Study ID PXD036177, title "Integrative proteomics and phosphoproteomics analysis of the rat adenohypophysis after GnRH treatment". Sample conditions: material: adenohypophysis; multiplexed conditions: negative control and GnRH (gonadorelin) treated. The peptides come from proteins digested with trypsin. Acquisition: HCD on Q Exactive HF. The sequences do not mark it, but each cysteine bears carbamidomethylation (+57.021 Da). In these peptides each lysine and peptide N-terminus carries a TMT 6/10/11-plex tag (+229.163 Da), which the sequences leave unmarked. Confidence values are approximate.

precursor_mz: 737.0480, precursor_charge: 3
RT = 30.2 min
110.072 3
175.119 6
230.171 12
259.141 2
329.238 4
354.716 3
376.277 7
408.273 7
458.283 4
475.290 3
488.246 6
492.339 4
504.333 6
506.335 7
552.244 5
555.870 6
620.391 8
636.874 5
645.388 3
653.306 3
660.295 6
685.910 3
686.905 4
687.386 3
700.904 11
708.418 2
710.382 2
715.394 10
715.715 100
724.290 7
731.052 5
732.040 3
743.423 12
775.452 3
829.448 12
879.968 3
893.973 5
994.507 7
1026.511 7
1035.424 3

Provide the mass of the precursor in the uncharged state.
Multiplying (m/z − 1.00728) by 3 gives a neutral mass of 2208.122 Da.

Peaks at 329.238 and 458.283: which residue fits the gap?
The match is glutamate (E): gap 129.045, residue mass 129.043.

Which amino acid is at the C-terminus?
Arginine, symbol R.

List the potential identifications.
1) VEKPVVEMDGDEM[Oxidation]TR	very high

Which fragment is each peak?
y1: 175.119
y4: 552.244
y6: 724.290
b1: 329.238
b2: 458.283
b3^2: 408.273
b5^2: 506.335
b6^2: 555.870
b7^2: 620.391
b8^2: 685.910
b9^2: 743.423
b11^2: 829.448
b12^2: 893.973
y2-NH3: 259.141
y4-CH4SO: 488.246
y6-CH4SO: 660.295
precursor-CH4SO^3: 715.715
precursor-H2O^3: 731.052
cleaved tag: 230.171

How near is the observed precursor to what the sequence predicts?
Error in ppm: +2.2 (calculated m/z 737.0463).

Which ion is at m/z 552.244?
Assignment for m/z 552.244: y4, i.e. the last 4 residues (EMTR), charge 1+.

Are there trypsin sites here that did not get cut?
No missed cleavages.

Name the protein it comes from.
Isocitrate dehydrogenase [NADP], mitochondrial (Idh2, P56574), residues 46 to 60 (other genes whose proteins hold it: 1).